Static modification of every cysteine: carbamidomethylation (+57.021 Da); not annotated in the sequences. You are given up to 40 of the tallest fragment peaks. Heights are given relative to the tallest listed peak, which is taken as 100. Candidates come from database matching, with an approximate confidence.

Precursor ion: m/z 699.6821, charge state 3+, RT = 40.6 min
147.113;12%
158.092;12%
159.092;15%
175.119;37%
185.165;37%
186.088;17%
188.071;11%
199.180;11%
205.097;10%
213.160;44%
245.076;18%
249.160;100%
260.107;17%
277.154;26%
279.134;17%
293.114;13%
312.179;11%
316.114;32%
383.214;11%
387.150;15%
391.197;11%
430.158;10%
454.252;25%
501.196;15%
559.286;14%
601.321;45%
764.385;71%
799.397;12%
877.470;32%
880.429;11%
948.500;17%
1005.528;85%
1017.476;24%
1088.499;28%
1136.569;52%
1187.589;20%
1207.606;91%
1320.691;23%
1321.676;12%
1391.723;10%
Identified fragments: 175.119 [y1 +R], 312.179 [y2 +H], 383.214 [y3 +A], 454.252 [y4 +A], 601.321 [y5 +F], 764.385 [y6 +Y], 877.470 [y7 +I], 948.500 [y8 +A], 1005.528 [y9 +G], 1136.569 [y10 +M], 1207.606 [y11 +A], 1320.691 [y12 +I], 1391.723 [y13 +A], 277.154 [b2 +YL], 391.197 [b3 +N], 158.092 [y1-NH3], 249.160 [a2], 186.088 [internal-NA], 245.076 [internal-DE], 260.107 [internal-AMG], 316.114 [internal-ADE], 387.150 [internal-ADEA], 430.158 [internal-NADE]
Best hit: YLNADEAIAMGAIYFAAHR (99%)
PTMs: none
Elemental formula: C95H141N25O27S
Mass error: +4.5 ppm
Share of listed intensity explained: 72%
Backbone bonds with an ion: 15 of 18
Stretches of unproven order: Y1-L2, A4-E6

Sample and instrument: Sample source (organism): Trichuris suis. Proteins were subjected to digestion with trypsin. Recorded on Q Exactive.